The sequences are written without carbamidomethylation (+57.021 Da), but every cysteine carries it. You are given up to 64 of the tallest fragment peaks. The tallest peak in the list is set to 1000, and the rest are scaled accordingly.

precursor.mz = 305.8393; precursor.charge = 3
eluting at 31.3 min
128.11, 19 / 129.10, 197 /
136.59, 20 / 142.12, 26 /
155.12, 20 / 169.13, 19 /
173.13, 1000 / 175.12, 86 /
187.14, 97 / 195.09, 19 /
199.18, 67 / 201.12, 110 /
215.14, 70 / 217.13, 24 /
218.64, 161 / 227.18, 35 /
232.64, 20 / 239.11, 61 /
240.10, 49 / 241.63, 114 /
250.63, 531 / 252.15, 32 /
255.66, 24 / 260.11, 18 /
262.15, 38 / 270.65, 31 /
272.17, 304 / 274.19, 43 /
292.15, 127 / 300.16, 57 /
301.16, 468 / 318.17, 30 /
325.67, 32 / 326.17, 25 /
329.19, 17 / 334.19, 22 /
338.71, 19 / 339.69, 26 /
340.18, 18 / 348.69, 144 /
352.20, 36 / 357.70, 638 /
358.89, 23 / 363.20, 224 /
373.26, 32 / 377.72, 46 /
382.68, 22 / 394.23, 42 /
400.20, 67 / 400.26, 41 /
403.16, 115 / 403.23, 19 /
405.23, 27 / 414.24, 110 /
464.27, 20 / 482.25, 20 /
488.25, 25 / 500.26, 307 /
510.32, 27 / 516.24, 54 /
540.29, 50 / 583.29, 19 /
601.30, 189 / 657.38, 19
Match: SLLTHTSR as its M+1 isotope, 0.90
Mods: none | Molecular formula: C38H67N13O13 | Calculated monoisotopic mass: 913.4981 Da | Share of listed intensity explained: 71% | Cleavages seen: 7 of 7 | Precursor neutral mass: 914.496 Da (M+1 peak) | Order not fixed by the main ion series: none
Marked peaks:
mz,ion
173.13,a_2+
175.12,y_1+
187.14,internal LT-CO
199.18,internal LL-CO
201.12,b_2+
215.14,internal LT
227.18,internal LL
239.11,internal TH
241.63,y_4-H2O++
250.63,y_4++
262.15,y_2+
292.15,y_5-H2O++
301.16,y_5++
334.19,internal LTH-H2O
348.69,y_6-H2O++
352.20,internal LTH
357.70,y_6++
363.20,y_3+
405.23,y_7-H2O++
414.24,y_7++
482.25,y_4-H2O+
500.26,y_4+
583.29,y_5-H2O+
601.30,y_5+

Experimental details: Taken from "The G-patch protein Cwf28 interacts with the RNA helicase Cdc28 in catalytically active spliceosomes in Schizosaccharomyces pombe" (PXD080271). Organism of origin: Schizosaccharomyces pombe. Recorded for this sample: strain: h- cwf28-TAP::KanMX4; genotype: Cwf28 C-terminally TAP-tagged; material: tandem affinity purification eluate from cells; treatment: bait: Cwf28-TAP; medium: YE + 5S, 32 °C; extract: tandem affinity purification, tryptic digest. The peptides result from digestion with trypsin. Tandem mass spectra were obtained on LTQ Orbitrap Elite by means of HCD fragmentation.